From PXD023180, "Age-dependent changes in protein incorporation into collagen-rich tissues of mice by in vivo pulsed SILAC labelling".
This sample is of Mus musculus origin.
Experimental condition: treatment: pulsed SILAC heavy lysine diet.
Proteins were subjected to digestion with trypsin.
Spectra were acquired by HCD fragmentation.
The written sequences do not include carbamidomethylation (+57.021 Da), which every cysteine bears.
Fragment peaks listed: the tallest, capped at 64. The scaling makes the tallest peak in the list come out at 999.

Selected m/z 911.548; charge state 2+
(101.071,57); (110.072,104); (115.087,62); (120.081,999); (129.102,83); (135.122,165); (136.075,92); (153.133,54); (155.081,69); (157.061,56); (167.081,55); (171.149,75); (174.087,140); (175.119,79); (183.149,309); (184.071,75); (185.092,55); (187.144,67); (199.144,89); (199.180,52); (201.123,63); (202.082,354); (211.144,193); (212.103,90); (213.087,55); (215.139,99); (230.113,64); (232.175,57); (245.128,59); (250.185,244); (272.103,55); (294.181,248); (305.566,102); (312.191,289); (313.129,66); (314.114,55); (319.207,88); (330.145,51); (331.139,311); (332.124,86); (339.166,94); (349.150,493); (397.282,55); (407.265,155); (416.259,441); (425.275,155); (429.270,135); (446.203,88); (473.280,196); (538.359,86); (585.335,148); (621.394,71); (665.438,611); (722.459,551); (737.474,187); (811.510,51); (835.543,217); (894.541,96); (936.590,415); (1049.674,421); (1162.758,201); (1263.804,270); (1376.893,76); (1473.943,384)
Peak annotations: 120.081 (F immonium) | 665.438 (y6) | 722.459 (y7) | 349.150 (b3) | 416.259 (internal PPSK[Label:13C(6)]) | 1049.674 (y10) | 936.590 (y9) | 1473.943 (y14) | 202.082 (b2) | 331.139 (b3-H2O) | 183.149 (internal PI-CO) | 312.191 (internal PIT) | 1263.804 (y12) | 294.181 (internal PIT-H2O) | 250.185 (y2) | 835.543 (y8) | 1162.758 (y11) | 211.144 (internal PI) | 737.474 (y14 2+) | 135.122 (y1-H2O) | 425.275 (internal PITI) | 174.087 (a2) | 429.270 (internal TIIT) | 215.139 (internal IT) | 339.166 (internal GPPS) | 319.207 (internal PSK[Label:13C(6)]) | 446.203 (b4) | 332.124 (b3-NH3) | 538.359 (internal PITII) | 1376.893 (y13) | 184.071 (b2-H2O) | 155.081 (internal GP) | 187.144 (internal IT-CO) | 245.128 (internal FP) | 232.175 (y2-H2O) | 185.092 (internal PS) | 167.081 (internal PS-H2O) | 153.133 (y1)
Rank 1: NSFPITIITLGPPSK[Label:13C(6)]PK[Label:13C(6)]
Assignment confidence: almost certain, 99%
Mods: a heavy SILAC label on K15 and a heavy SILAC label on K17 | Chemical formula: C73[13C]12H140N20O23 | Calculated monoisotopic mass: 1821.0803 Da | Intensity explained: 81% | Backbone bonds with an ion: 12 of 16 | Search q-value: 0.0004 | Source protein: Titin (Ttn, A2ASS6) | Species: Mus musculus | Precursor neutral mass: 1821.081 Da | Residues whose order the peaks leave open: N1-S2, P12-K15